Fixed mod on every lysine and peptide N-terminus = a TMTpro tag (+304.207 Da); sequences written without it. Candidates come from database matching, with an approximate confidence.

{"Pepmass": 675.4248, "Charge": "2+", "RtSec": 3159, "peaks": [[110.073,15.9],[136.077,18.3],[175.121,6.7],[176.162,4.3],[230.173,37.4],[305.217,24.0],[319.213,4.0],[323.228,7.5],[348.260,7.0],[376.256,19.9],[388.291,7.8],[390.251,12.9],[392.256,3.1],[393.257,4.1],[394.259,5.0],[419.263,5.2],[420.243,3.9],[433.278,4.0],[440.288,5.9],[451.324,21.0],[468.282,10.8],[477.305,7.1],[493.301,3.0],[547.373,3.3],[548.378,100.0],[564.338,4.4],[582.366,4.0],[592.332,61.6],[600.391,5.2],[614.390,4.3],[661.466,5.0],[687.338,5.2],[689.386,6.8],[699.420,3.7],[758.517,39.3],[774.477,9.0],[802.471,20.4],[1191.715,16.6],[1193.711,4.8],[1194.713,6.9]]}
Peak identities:
451.324 y1
548.378 y2
661.466 y3
758.517 y4
592.332 b3
689.386 b4
802.471 b5
477.305 a2
564.338 a3
774.477 a5
305.217 whole tag
Interpretation: EASPLPK, moderate, 80%; alternatively AESPLPK, very low, 5%
The peaks leave doubt about the order of one residue pair.
Measured neutral mass: 1348.835 Da

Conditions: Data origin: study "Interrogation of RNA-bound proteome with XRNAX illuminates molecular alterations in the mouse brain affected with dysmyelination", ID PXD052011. Sample: Mus musculus. Sample conditions: material: whole brain. Cleaved with trypsin. Peptides were fragmented with HCD and the spectra were recorded on Q Exactive HF-X.